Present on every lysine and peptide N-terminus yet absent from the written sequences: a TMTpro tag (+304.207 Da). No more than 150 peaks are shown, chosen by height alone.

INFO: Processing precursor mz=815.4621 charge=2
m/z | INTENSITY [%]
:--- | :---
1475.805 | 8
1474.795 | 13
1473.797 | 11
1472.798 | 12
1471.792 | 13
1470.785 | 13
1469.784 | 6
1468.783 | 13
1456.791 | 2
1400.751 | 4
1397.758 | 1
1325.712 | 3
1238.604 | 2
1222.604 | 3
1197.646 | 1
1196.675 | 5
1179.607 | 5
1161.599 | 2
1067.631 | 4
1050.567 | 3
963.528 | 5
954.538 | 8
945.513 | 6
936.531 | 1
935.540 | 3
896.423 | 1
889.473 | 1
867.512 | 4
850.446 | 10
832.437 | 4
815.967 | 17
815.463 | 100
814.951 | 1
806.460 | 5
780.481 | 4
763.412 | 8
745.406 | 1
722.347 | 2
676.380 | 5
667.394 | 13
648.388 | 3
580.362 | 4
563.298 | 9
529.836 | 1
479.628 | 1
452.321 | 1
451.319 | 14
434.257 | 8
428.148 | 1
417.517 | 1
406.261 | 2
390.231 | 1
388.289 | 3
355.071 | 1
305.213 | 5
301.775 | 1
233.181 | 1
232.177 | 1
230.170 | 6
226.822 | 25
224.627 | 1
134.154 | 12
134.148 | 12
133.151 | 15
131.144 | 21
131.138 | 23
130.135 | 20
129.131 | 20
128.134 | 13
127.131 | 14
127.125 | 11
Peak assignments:
451.319	y1 +K
580.362	y2 +E
667.394	y3 +S
780.481	y4 +I
867.512	y5 +S
954.538	y6 +S
1067.631	y7 +L
1196.675	y8 +E
434.257	b1 +E
563.298	b2 +E
676.380	b3 +L
763.412	b4 +S
850.446	b5 +S
963.528	b6 +I
1050.567	b7 +S
1179.607	b8 +E
936.531	y6-H2O
745.406	b4-H2O
832.437	b5-H2O
945.513	b6-H2O
1161.599	b8-H2O
406.261	a1
648.388	a3
935.540	a6
806.460	precursor-H2O++
815.463	precursor++
305.213	whole tag
127.125	reporter ion
127.131	reporter ion
128.134	reporter ion
129.131	reporter ion
130.135	reporter ion
131.138	reporter ion
131.144	reporter ion
133.151	reporter ion
134.148	reporter ion
134.154	reporter ion
452.321	y1 13C
815.967	precursor++ 13C
Top hit: EELSSISEK (prob. 0.99)
Mods: only the fixed ones; Formula: C58[13C]14H122N12[15N]4O25; Calculated mass: 1628.9118 Da; Precursor error: -1.3 ppm; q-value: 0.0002; Protein: Glycine--tRNA ligase (glyQS, Q6MNT9); Organism: Bdellovibrio bacteriovorus

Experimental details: The sample was taken from Bdellovibrio bacteriovorus HD100. Experimental condition: strain: HD100 and K-12 MG1655; material: cell pellet; genotype: wild type; medium: Ca/HEPES buffer. The proteins had been digested by trypsin. Instrument | Orbitrap Fusion Lumos.